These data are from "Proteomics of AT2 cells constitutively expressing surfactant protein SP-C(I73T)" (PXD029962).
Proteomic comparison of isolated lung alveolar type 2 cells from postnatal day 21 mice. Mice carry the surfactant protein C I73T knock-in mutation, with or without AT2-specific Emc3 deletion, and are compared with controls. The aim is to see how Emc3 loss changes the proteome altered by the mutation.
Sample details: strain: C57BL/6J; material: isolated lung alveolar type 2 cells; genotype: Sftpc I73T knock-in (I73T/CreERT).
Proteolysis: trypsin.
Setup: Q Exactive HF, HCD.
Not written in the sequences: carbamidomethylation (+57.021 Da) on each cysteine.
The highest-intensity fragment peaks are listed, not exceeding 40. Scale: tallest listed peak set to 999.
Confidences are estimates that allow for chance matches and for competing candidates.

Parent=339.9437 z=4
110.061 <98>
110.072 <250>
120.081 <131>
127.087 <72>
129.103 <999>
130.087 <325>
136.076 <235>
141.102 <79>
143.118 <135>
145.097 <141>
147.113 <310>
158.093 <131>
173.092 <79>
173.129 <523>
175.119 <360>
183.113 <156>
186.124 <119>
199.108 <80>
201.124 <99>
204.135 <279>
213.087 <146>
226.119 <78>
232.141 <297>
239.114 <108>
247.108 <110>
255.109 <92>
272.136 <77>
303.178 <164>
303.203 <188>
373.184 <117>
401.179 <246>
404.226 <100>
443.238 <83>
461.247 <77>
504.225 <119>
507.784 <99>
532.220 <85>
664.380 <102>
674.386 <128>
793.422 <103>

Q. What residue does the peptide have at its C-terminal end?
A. It is lysine (K).

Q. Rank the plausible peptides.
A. ATVAPDKKQDVGK
Estimated confidence: 99%
Alternatives: nothing close

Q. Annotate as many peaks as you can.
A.
y1-18 129.103
y1-17 130.087
a2 145.097
y1 147.113
b2 173.092
y2-18 186.124
y2 204.135
y3 303.203
y9(2+) 507.784
y6 674.386

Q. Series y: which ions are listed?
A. y1, y2, y3, y6 and y9.

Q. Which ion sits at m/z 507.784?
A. m/z 507.784 corresponds to y9(2+), i.e. the last 9 residues (PDKKQDVGK), charge 2+.

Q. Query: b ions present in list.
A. b2.